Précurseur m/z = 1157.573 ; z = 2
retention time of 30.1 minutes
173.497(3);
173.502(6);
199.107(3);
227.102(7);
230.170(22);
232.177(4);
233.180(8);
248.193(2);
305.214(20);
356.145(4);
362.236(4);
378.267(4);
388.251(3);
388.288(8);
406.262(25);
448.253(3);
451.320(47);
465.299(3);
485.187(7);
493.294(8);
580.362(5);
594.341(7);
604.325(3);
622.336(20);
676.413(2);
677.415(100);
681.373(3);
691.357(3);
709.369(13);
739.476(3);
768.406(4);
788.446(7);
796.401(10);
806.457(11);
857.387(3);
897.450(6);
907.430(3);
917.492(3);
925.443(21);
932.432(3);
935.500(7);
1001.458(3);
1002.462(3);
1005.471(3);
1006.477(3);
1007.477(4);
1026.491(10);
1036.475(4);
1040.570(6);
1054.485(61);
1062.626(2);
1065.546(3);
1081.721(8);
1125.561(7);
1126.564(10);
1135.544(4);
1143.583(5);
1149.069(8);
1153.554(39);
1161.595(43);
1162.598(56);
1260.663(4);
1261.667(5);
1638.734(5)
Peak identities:
451.320 → y1+
580.362 → y2+
677.415 → y3+
806.457 → y4+
935.500 → y5+
1161.595 → y7+
1260.663 → y8+
406.262 → b1+
493.294 → b2+
622.336 → b3+
709.369 → b4+
796.401 → b5+
925.443 → b6+
1054.485 → b7+
1153.554 → b8+
788.446 → y4-H2O+
917.492 → y5-H2O+
1143.583 → y7-H2O+
604.325 → b3-H2O+
691.357 → b4-H2O+
907.430 → b6-H2O+
1036.475 → b7-H2O+
1135.544 → b8-H2O+
378.267 → a1+
465.299 → a2+
594.341 → a3+
681.373 → a4+
768.406 → a5+
897.450 → a6+
1026.491 → a7+
1125.561 → a8+
1149.069 → p-NH3++
199.107 → internal PE-CO
227.102 → internal PE
356.145 → internal PEE
485.187 → internal PEEE
305.214 → intact tag
1126.564 → a8+ iso1
1162.598 → y7+ iso1
1261.667 → y8+ iso1
Top hit: (tmtpro)-TSESSEEVPEEEPEK(tmtpro)
Match probability: 0.99
Alternative assignments: -
Calculated mass: 2313.1357 Da
Explained intensity: 84%
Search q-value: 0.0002
Species: Rattus norvegicus
Measured neutral mass: 2313.131 Da

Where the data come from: organism=Rattus norvegicus. The sample: material: whole brain. The protease used was trypsin. Acquisition details: instrument Orbitrap Fusion, fragmentation HCD.